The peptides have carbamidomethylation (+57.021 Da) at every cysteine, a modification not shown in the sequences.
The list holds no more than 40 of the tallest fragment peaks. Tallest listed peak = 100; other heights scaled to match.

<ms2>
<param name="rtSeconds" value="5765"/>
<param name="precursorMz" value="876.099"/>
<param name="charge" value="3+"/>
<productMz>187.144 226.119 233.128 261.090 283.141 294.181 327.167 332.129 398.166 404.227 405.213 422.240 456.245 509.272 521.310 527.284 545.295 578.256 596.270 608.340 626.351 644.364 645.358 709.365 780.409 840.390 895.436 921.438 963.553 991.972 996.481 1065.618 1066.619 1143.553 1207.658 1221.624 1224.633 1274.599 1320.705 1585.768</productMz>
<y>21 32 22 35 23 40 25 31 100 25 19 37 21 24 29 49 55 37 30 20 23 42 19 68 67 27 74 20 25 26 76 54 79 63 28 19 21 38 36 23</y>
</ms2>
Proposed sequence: VASSSLVPANDPTLMFTN[Deamidated]AGMVQFK
Confidence in the match: firm, 99%
Mods: deamidation on N18
Formula: C116H184N28O37S2
Matched intensity: 62%
Bond coverage: 12 of 24
Protein's organism: Myxococcus xanthus
Precursor neutral mass: 2625.275 Da
Fragment ions:
internal PAN 283.141
y2 294.181
b4-H2O 327.167
internal PAND 398.166
y3-H2O 404.227
y3-NH3 405.213
y3 422.240
y4 521.310
b6-H2O 527.284
b6 545.295
internal PANDPT 596.270
b7-H2O 626.351
b7 644.364
y6 709.365
y7 780.409
y8 895.436
y18++ 991.972
y9 996.481
y10 1143.553
y11 1274.599
y14 1585.768

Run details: Source organism: Myxococcus xanthus DK 1622. Sample conditions: strain: DK1622 derivative. The proteins underwent trypsin digestion. The mass spectrometer used for acquisition was Q Exactive.